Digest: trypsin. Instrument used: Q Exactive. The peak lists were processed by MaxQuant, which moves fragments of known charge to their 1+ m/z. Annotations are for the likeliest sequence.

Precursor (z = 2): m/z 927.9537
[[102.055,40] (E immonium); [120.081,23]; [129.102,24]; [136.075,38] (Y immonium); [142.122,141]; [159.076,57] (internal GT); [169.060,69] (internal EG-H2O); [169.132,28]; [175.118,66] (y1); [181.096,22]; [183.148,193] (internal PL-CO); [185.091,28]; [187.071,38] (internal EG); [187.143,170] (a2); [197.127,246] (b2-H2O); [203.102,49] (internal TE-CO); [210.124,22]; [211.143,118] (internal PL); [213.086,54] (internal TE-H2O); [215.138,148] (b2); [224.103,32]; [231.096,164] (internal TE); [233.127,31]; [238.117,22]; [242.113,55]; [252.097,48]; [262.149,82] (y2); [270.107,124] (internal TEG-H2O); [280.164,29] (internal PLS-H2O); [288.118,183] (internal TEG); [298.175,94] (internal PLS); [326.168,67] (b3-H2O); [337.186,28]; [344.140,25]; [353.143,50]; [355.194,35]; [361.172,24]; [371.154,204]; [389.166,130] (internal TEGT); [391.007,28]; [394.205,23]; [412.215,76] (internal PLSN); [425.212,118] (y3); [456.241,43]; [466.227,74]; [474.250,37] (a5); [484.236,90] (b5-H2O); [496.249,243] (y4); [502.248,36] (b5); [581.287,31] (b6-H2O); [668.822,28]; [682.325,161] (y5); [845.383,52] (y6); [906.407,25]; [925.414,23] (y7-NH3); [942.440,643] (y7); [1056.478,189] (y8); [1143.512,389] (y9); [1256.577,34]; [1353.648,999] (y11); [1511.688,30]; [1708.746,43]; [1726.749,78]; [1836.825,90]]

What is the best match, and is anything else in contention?
ITEGTPLSNPYWAYSR
Match confidence: 99%
Lower-ranked matches: none

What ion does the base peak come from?
m/z 1353.648, ion y11, the last 11 residues (PLSNPYWAYSR), charge 1+.

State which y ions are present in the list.
y1, y2, y3, y4, y5, y6, y7, y8, y9 and y11.

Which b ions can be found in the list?
b2 and b5.

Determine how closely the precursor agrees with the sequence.
The m/z calculates to 927.9547, so the error is -1.1 ppm.